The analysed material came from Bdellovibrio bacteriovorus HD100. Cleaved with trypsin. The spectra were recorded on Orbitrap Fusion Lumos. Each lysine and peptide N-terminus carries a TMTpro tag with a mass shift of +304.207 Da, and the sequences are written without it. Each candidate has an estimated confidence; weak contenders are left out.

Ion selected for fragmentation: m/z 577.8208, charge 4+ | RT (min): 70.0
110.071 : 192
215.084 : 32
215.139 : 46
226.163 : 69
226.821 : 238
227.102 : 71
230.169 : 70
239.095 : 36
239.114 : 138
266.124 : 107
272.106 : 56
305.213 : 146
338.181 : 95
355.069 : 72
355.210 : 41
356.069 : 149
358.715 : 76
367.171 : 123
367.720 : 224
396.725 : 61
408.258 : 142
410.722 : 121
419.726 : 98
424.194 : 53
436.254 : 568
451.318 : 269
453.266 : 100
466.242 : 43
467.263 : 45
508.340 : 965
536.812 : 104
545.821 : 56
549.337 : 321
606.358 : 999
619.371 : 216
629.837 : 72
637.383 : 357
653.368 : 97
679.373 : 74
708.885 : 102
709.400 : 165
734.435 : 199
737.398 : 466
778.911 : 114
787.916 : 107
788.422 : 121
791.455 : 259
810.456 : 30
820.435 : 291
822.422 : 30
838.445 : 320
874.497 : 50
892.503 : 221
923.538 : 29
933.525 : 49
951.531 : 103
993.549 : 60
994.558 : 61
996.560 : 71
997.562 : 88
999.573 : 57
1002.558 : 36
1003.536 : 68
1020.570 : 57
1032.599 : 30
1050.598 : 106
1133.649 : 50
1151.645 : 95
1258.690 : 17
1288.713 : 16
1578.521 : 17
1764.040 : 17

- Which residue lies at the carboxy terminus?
  Lysine [K].

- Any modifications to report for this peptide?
  No, none to report.

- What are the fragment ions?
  {"451.318": "y_1", "226.163": "y_1^2", "508.340": "y_2", "637.383": "y_3", "734.435": "y_4", "367.720": "y_4^2", "791.455": "y_5", "892.503": "y_6", "1020.570": "y_7", "629.837": "y_9^2", "679.373": "y_10^2", "436.254": "b_1", "549.337": "b_2", "606.358": "b_3", "737.398": "b_4", "838.445": "b_5", "951.531": "b_6", "1050.598": "b_7", "1151.645": "b_8", "1288.713": "b_9", "708.885": "b_10^2", "787.916": "b_12^2", "619.371": "y_3-18", "358.715": "y_4-18^2", "874.497": "y_6-18", "1002.558": "y_7-18", "1003.536": "y_7-17", "820.435": "b_5-18", "933.525": "b_6-18", "778.911": "b_12-18^2", "408.258": "a_1", "709.400": "a_4", "810.456": "a_5", "923.538": "a_6", "215.139": "int(TL)", "227.102": "int(PE)", "239.114": "int(TH)", "266.124": "int(HQ)", "338.181": "int(VTH)", "367.171": "int(THQ)", "424.194": "int(HQTG)", "466.242": "int(VTHQ)", "110.071": "imm H", "305.213": "tag ion", "788.422": "b_12^2 M+1"}

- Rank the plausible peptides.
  {"MIGMTLVTHQTGPEGK": "confident"}

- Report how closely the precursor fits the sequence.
  The calculated m/z comes out at 577.8217, for an error of -1.5 ppm.

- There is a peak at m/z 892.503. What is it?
  Peak at m/z 892.503, assigned y_6: the last 6 residues (TGPEGK), charge 1+.

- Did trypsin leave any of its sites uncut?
  No, none.